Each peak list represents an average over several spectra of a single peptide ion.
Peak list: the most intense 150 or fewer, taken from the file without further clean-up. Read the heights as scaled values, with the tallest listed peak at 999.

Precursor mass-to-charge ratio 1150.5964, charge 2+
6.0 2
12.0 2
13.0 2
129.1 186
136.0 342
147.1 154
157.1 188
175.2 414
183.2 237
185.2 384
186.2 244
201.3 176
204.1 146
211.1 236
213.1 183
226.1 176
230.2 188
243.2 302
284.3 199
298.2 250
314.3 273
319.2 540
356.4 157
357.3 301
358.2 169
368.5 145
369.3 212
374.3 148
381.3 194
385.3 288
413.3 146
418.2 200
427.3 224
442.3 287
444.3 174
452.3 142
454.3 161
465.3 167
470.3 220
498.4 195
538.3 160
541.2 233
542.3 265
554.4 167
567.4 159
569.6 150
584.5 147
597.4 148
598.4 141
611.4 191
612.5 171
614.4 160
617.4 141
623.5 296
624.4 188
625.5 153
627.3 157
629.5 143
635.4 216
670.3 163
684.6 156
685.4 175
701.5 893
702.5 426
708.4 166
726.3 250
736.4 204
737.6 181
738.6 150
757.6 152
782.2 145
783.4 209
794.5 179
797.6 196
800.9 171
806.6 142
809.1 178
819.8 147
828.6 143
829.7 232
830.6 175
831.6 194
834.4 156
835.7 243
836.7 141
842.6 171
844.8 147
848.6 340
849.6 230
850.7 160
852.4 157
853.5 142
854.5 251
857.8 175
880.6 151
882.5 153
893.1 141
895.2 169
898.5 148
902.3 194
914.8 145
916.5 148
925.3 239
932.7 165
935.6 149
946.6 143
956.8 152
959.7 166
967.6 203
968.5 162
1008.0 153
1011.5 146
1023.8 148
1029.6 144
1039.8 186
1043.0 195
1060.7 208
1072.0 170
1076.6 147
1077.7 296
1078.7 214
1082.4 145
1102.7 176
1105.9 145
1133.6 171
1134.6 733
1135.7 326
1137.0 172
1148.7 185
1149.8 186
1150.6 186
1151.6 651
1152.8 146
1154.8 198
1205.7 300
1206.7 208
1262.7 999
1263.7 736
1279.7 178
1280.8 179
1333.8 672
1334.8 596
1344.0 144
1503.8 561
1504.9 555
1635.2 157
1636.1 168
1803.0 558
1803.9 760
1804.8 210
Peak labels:
- a2 or y1-H2O, 157.1
- y1, 175.2
- b2, 185.2
- b3, 298.2
- y3, 319.2
- b4, 427.3
- a5, 470.3
- b5, 498.4
- a6, 567.4
- y6, 701.5
- y6 13C, 702.5
- b8, 797.6
- y7, 848.6
- y7 13C, 849.6
- b9, 854.5
- y18++, 902.3
- b10, 967.6
- y9, 1077.7
- y9 13C, 1078.7
- y10, 1134.6
- y10 13C, 1135.7
- y11, 1205.7
- y11 13C, 1206.7
- y12, 1262.7
- y12 13C, 1263.7
- y13, 1333.8
- y13 13C, 1334.8
- y15, 1503.8
- y15 13C, 1504.9
- y18, 1803.0
- y18 13C, 1803.9
What it could be:
#1 AILEAPAMGLAGAGTQFPWVSGR (firm)
Molecular formula: C104H162N28O29S | Calculated monoisotopic mass: 2299.1783 Da | Order not shown by the fragments: A1-I2, P6-M8, T15-Q16, P18-V20, S21-G22

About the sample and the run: The sample is from Zea mays. The experiment used HCD for fragmentation. Fragments were measured at unit resolution, so match them within 0.5 m/z.